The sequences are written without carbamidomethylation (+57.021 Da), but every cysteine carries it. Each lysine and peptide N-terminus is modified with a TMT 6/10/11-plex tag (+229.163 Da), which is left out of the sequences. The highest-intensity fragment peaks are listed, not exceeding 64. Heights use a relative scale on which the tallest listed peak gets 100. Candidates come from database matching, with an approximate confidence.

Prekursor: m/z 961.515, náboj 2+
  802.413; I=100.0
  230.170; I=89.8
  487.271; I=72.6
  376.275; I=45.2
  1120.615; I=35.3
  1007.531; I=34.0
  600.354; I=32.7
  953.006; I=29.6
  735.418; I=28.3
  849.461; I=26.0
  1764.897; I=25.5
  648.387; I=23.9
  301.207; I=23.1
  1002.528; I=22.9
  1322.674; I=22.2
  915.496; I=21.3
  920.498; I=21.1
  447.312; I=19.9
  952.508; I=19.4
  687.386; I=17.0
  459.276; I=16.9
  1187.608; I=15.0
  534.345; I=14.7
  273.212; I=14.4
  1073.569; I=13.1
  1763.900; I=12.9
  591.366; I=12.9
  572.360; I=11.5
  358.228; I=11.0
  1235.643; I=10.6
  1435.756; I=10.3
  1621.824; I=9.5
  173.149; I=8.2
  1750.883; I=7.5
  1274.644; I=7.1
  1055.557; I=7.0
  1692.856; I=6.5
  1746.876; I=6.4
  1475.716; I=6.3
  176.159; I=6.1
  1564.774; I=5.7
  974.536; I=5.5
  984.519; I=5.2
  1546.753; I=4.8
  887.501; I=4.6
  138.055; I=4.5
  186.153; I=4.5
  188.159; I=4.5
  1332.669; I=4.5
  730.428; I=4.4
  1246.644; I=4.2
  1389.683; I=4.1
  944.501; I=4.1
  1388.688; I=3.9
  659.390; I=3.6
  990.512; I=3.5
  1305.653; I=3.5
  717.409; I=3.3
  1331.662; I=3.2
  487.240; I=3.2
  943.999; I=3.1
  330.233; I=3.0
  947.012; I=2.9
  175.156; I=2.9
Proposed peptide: AGEISDLSANSGGSAK (prob. 99%)
Chemical formula: C74[13C]8H138N20[15N]2O30; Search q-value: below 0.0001; Source protein: Sodium/potassium-transporting ATPase subunit gamma (Fxyd2, Q04646); Residues: 2-17; Taxon: Mus musculus; Measured neutral mass: 1921.015 Da; Order not shown by the fragments: none
Ions assigned:
230.170 → tag ion
273.212 → a(1)
301.207 → b(1)
330.233 → a(2)
358.228 → b(2)
376.275 → y(1)
447.312 → y(2)
459.276 → a(3)
487.271 → b(3)
534.345 → y(3)
572.360 → a(4)
591.366 → y(4)
600.354 → b(4)
648.387 → y(5)
659.390 → a(5)
687.386 → b(5)
717.409 → y(6)-H2O
735.418 → y(6)
802.413 → b(6)
849.461 → y(7)
887.501 → a(7)
915.496 → b(7)
920.498 → y(8)
952.508 → precursor-H2O++
953.006 → precursor-NH3++
974.536 → a(8)
984.519 → b(8)-H2O
990.512 → y(9)-NH3
1002.528 → b(8)
1007.531 → y(9)
1055.557 → b(9)-H2O
1073.569 → b(9)
1120.615 → y(10)
1187.608 → b(10)
1235.643 → y(11)
1246.644 → a(11)
1274.644 → b(11)
1305.653 → y(12)-NH3
1322.674 → y(12)
1331.662 → b(12)
1332.669 → b(12) iso1
1388.688 → b(13)
1389.683 → b(13) iso1
1435.756 → y(13)
1475.716 → b(14)
1546.753 → b(15)
1621.824 → y(15)

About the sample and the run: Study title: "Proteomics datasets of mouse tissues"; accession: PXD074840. The sample was taken from Mus musculus. Recorded for this sample: strain: C57BL/6N; sex: male and female mixed in TMT set. Proteins were subjected to digestion with trypsin. Setup: Orbitrap Exploris 240, HCD.